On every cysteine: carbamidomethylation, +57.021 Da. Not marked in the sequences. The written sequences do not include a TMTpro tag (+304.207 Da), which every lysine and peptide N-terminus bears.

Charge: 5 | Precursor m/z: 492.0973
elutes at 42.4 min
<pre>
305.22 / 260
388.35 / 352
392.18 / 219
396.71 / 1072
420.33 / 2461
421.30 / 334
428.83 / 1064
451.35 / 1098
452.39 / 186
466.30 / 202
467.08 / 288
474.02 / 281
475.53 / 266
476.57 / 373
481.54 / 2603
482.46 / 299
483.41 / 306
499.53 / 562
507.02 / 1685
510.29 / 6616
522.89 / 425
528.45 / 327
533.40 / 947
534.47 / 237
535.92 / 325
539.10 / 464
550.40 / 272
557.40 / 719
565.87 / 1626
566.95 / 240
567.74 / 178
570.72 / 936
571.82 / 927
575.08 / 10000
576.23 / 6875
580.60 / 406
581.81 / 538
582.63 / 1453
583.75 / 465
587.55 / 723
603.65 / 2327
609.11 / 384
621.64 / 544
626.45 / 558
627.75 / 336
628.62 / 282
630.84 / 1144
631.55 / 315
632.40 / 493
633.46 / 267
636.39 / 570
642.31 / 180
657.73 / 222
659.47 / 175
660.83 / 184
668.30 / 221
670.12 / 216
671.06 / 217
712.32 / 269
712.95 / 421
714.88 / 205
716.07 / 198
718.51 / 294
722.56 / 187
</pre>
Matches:
1. DLVIERPRPDSRPAVK | near certain, 99%
Modifications: only the fixed ones; Formula: C96[13C]14H188N28[15N]4O30; Monoisotopic mass: 2455.4520 Da; Error: -0.8 ppm; Backbone bonds with an ion: 7 of 15; From protein: Protein PRRC2C (PRRC2C, Q9Y520); Position in protein: 1145-1160; Protein's organism: Homo sapiens; Observed mass: 2455.450 Da
Interpreted peaks: 451.35 [y1 +K], 550.40 [y2 +V], 718.51 [y4 +PA], 481.54 [y6^2 +SR], 420.33 [b1 +D], 533.40 [b2 +L], 632.40 [b3 +V], 421.30 [b1 isotope], 452.39 [y1 isotope], 534.47 [b2 isotope]

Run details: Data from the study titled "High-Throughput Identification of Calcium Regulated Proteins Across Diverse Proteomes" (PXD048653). The sample derives from Homo sapiens. Conditions of this sample: strain: HEK293T; material: cell lysate, soluble fraction after heating; treatment: thermal gradient 42-62 °C (PISA); fraction: 3. Enzyme used for proteolysis: trypsin. The fragmentation method was CID, and the measurements were made on Orbitrap Eclipse. Low-resolution MS/MS; allow 0.5 m/z on fragment masses.